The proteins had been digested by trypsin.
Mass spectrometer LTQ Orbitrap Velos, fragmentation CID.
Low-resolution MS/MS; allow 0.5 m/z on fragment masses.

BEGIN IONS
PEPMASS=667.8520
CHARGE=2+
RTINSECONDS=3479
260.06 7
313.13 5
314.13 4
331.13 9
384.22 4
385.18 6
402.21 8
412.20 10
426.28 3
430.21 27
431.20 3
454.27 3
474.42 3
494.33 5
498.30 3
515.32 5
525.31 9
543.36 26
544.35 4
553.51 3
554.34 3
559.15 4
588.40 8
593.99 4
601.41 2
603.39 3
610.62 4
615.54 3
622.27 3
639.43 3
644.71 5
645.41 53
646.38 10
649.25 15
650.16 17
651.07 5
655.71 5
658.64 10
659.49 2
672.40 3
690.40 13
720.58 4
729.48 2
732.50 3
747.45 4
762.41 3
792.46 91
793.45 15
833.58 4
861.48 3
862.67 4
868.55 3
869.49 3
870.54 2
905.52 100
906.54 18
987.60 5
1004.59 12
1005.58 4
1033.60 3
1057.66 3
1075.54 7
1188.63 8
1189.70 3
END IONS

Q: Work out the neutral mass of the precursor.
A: The m/z less the proton mass (1.00728), all multiplied by 2, is 1333.689 Da.

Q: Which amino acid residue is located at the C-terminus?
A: That is lysine (K).

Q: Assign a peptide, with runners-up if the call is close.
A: SGDAVIFGNDVLK (confidence 99%)

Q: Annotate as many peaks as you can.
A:
474.42  y4
588.40  y5
645.41  y6
792.46  y7
905.52  y8
1004.59  y9
260.06  b3
331.13  b4
430.21  b5
543.36  b6
690.40  b7
747.45  b8
861.48  b9
1188.63  b12
987.60  y9-NH3
313.13  b4-H2O
412.20  b5-H2O
525.31  b6-H2O
672.40  b7-H2O
729.48  b8-H2O
402.21  a5
515.32  a6
658.64  precursor-H2O^2
431.20  b5 13C
544.35  b6 13C
646.38  y6 13C
793.45  y7 13C
906.54  y8 13C
1005.58  y9 13C
1189.70  b12 13C

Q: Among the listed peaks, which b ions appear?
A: b3, b4, b5, b6, b7, b8, b9 and b12.

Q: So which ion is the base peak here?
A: m/z 905.52 is assigned as y8, that is, the last 8 residues (IFGNDVLK), charge 1+.

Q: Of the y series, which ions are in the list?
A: y4, y5, y6, y7, y8 and y9.

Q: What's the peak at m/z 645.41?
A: That's y6 at m/z 645.41, in other words the last 6 residues (GNDVLK), charge 1+.